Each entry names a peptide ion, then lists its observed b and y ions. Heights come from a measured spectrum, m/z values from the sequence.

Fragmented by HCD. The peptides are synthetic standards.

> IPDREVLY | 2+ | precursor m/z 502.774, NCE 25
182.081 54 y1
211.144 4 b2
295.165 21 y2
355.695 30 b6++
412.237 20 b7++
446.232 100 y7++
611.315 3 b5
679.377 2 y5
710.383 75 b6
794.404 17 y6
823.467 63 b7
891.457 89 y7

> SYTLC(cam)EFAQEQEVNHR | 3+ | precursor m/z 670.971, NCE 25
175.119 2 y1
251.103 19 b2
312.178 2 y2
352.150 13 b3
391.699 1 y6++
426.221 4 y3
465.234 2 b4
520.249 2 y8++
525.289 4 y4
555.768 6 y9++
629.302 9 y10++
654.332 5 y5
693.823 17 y11++
773.839 79 y12++
782.390 5 y6
830.381 45 y13++
880.905 100 y14++
911.433 5 y7
1039.492 3 y8
1110.529 4 y9

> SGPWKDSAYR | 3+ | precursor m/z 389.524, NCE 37
145.061 28 b2
175.119 57 y1
242.114 2 b3
338.182 47 y2
370.190 6 y6++
409.219 29 y3
463.230 5 y7++
496.251 100 y4
611.278 96 y5
671.315 1 b6
739.373 54 y6
925.453 22 y7